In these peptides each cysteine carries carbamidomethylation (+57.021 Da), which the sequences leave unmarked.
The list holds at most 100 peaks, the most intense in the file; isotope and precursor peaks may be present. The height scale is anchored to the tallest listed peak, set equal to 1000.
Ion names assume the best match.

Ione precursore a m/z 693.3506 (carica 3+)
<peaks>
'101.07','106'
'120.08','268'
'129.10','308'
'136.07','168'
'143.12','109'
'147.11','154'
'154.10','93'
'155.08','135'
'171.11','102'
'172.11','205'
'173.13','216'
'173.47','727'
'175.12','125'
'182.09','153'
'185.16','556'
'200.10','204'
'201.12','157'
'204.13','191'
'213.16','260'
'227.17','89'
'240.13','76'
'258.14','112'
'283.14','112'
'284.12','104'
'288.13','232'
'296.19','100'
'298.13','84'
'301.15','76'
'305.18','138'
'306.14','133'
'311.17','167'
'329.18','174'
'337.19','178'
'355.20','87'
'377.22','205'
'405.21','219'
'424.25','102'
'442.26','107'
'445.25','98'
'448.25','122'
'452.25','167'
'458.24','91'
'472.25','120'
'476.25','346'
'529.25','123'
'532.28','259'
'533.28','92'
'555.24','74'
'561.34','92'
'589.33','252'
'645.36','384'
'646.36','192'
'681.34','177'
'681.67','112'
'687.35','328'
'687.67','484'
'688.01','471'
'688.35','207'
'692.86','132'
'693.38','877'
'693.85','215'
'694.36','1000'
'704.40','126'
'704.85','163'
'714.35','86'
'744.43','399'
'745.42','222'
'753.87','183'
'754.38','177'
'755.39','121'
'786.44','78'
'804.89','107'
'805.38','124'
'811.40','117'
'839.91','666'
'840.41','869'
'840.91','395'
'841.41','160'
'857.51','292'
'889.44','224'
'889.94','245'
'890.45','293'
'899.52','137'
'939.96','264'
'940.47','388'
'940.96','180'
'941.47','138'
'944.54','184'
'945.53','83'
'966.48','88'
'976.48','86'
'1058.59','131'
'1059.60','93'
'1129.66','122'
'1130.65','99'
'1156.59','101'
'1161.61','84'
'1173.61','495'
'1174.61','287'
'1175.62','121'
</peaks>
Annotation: {"147.11": "y1+", "204.13": "y2+", "305.18": "y3+", "452.25": "y4+", "811.40": "y7+", "839.91": "y16++", "889.44": "y17++", "939.96": "y18++", "200.10": "b2+", "301.15": "b3+", "129.10": "y1-H2O+", "966.48": "y19-H2O++", "182.09": "b2-H2O+", "283.14": "b3-H2O+", "284.12": "b3-NH3+", "555.24": "b6-NH3+", "804.89": "b16-H2O++", "805.38": "b16-NH3++", "101.07": "a1+", "172.11": "a2+", "687.35": "prec-H2O+++", "687.67": "prec-NH3+++", "240.13": "TVG-H2O internal", "258.14": "TVG internal", "288.13": "FTG-H2O internal", "306.14": "FTG internal", "120.08": "immonium F", "688.01": "prec-NH3+++ isotope", "688.35": "prec-NH3+++ 2nd isotope", "840.41": "y16++ isotope", "840.91": "y16++ 2nd isotope", "841.41": "y16++ 3rd isotope", "889.94": "y17++ isotope", "890.45": "y17++ 2nd isotope", "940.47": "y18++ isotope", "940.96": "y18++ 2nd isotope", "941.47": "y18++ 3rd isotope"}
Match: QATVGDVNTARPGMLDFTGK
Estimated confidence: 90%
PTMs: none | Elemental formula: C88H144N26O30S | Error: +1.8 ppm | Matched intensity: 40% | Backbone bonds with an ion: 8 of 19 | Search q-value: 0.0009 | Protein's organism: Labeo rohita | Residues whose order the peaks leave open: Q1-A2, G5-G13, M14-D16

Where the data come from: Species of origin: Labeo rohita. SDS lysis, FASP trypsin digestion, C18 tip cleanup; 1 ug peptides on Easy-nLC 1200 with Orbitrap Fusion, 120 min gradient, DDA, label-free quantification. Conditions of this sample: material: intestine tissue; treatment: vehicle (PBS injection); time: 48 hours post infection. Proteins were cut into peptides with trypsin. Instrument and fragmentation method: Orbitrap Fusion, HCD.